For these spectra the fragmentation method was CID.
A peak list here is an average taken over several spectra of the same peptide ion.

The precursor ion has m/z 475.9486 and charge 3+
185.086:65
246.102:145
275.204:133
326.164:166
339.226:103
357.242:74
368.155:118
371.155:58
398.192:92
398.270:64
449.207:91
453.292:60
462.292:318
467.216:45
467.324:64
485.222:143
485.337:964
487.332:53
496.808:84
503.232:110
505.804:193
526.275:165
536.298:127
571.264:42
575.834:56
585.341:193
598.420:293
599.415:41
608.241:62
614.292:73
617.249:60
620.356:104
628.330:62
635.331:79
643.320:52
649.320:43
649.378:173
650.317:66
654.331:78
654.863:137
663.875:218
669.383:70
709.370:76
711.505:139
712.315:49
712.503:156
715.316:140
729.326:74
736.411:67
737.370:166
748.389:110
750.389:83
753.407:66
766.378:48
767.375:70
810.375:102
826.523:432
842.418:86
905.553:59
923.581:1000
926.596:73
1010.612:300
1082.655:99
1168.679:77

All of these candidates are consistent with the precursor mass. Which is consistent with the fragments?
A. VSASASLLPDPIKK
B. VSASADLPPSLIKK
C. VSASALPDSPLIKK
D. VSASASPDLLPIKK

The answer is VSASASPDLLPIKK, option D. Matching b and y ions: 10 for A, 6 for B, 7 for C and 14 for D.

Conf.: 99%
Annotated peaks: int. SP = 185.086 | int. SAS = 246.102 | y_2 = 275.204 | int. PDL = 326.164 | int. ASPD = 371.155 | b_5-H2O = 398.192 | y_8-H2O++ = 453.292 | y_8++ = 462.292 | y_4-H2O = 467.324 | b_6-H2O = 485.222 | y_4 = 485.337 | y_9-H2O++ = 496.808 | b_6 = 503.232 | y_9++ = 505.804 | int. PDLLP = 536.298 | y_11-H2O++ = 575.834 | y_5 = 598.420 | y_5 M+1 = 599.415 | y_12++ = 620.356 | int. PDLLPI = 649.378 | y_13-H2O++ = 654.863 | y_13++ = 663.875 | y_6 = 711.505 | b_8 = 715.316 | b_9-H2O = 810.375 | y_7 = 826.523 | y_8-H2O = 905.553 | y_8 = 923.581 | y_9 = 1010.612 | y_11 = 1168.679